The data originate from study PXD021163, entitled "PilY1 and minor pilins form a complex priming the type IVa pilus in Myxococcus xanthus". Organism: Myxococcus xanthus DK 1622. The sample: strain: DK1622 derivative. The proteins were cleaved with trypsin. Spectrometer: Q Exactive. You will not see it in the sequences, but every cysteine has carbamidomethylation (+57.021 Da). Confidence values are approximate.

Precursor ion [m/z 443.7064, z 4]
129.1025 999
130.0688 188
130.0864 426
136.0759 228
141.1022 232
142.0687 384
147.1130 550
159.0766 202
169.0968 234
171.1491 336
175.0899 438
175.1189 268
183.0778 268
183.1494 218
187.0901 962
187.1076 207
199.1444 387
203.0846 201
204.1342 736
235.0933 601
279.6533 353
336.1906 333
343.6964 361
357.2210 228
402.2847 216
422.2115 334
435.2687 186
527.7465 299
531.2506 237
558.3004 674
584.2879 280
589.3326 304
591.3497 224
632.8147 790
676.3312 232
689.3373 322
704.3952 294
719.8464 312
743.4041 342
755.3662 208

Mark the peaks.
  147.1130 y1 +K
  204.1342 y2 +G
  527.7465 y9²⁺
  584.2879 y10²⁺ +I
  632.8147 y11²⁺ +P
  422.2115 y11³⁺
  676.3312 y12²⁺ +S
  719.8464 y13²⁺ +S
  755.3662 y14²⁺ +A
  129.1025 y1-H2O
  130.0864 y1-NH3
  187.1076 y2-NH3
  235.0933 a2

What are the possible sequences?
MMASSPINRPHACDGK (confidence 99%)

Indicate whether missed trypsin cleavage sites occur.
None were missed.